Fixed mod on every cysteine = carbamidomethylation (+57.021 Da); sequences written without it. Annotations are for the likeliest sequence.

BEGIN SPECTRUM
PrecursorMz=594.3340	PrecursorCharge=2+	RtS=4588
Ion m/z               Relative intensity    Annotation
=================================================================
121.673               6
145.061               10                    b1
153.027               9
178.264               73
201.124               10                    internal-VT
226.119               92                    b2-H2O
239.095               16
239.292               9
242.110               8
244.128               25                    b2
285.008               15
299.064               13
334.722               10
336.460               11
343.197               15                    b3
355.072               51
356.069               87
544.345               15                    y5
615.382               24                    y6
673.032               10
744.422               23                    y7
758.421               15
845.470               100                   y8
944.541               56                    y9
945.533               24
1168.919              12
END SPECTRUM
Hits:
1. (+43.01)-TVVTEAGNLLK, probability 85%
PTMs: carbamylation on the N-terminus; Calculated monoisotopic mass: 1186.6558 Da; Precursor mass error: -1.9 ppm; Explained intensity: 50%; Bond coverage: 6 of 10; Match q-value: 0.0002; Residues whose order the peaks leave open: G7-K11

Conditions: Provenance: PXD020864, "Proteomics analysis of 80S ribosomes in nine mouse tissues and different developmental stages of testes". The biological source of the sample is Mus musculus. Recorded for this sample: material: liver; time: adult; extract: 80S ribosome (monosome) proteins. Enzymatic digestion was performed using trypsin. The spectra come from Orbitrap Fusion Lumos, and fragmentation was by HCD.